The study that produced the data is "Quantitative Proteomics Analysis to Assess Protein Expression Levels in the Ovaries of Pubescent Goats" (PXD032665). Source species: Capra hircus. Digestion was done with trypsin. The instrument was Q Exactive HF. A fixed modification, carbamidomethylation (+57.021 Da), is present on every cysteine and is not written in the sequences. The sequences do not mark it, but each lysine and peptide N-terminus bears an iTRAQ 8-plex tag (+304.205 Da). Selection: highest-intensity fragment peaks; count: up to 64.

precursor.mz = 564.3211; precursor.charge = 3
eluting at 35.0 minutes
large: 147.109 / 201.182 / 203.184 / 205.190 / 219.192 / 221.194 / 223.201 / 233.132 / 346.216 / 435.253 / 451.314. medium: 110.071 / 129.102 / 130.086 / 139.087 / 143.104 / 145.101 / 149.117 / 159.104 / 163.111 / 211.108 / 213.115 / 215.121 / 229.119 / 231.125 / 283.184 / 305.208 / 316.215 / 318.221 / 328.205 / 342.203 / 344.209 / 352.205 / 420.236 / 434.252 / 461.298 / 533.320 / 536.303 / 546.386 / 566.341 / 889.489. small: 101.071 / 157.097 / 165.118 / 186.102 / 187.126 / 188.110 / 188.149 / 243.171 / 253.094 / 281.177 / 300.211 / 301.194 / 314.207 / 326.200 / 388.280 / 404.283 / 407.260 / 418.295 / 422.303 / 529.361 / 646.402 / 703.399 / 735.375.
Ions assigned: y1 +K (451.31), y2 +D (566.34), y3 +H (703.40), y3++ (352.21), b1 +D (420.24), b2 +L (533.32), b3 +L (646.40), b5 +QD (889.49), Imm-Q (101.07), Imm-H (110.07), tag ion (305.21)
What it could be:
* DLLQDVHDK, probability 99%
PTMs: only the fixed ones
Calculated mass: 1689.9511 Da
Backbone bonds with an ion: 7 of 8